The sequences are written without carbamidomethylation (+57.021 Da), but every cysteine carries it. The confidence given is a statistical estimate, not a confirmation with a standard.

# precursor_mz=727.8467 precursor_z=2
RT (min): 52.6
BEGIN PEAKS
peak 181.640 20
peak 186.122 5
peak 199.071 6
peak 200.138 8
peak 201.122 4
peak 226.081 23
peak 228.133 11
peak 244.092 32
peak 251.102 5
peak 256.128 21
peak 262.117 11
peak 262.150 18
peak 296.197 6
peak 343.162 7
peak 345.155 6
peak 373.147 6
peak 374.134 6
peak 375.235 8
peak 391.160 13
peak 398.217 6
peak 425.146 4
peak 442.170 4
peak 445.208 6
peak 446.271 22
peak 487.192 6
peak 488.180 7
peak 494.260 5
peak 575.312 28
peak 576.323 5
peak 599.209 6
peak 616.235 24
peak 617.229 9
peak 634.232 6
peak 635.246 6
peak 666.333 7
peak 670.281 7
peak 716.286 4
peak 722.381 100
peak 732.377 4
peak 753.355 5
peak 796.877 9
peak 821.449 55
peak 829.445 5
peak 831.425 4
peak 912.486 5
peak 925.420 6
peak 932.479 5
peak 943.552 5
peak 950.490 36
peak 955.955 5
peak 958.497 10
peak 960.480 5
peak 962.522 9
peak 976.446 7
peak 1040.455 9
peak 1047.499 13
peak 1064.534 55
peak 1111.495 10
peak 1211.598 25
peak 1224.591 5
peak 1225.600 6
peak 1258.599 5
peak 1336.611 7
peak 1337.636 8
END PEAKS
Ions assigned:
262.150  y2 +RS
375.235  y3 +I
446.271  y4 +A
575.312  y5 +E
722.381  y6 +F
821.449  y7 +V
950.490  y8 +E
1064.534  y9 +N
1211.598  y10 +F
244.092  b2 +EN
391.160  b3 +F
932.479  y8-H2O
1047.499  y9-NH3
226.081  b2-H2O
373.147  b3-H2O
374.134  b3-NH3
487.192  b4-H2O
488.180  b4-NH3
616.235  b5-H2O
716.286  b6-NH3
262.117  internal NF
343.162  internal NEV
Plausible peptides:
* ENFNEVFEAIRS (prob. 0.99)
PTMs: none
Theoretical neutral mass: 1453.6838 Da
Mass error: -3.4 ppm
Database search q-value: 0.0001
Protein's organism: Saccharomyces cerevisiae
Measured neutral mass: 1453.679 Da

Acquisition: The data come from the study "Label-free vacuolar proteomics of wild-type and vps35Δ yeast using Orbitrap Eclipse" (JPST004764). Sample organism: Saccharomyces cerevisiae. Sample conditions: strain: BY4741; material: isolated vacuoles; genotype: vps35 deletion; time: stationary phase. Proteins were subjected to digestion with trypsin. Instrument used: Orbitrap Eclipse. Fragmentation used: HCD.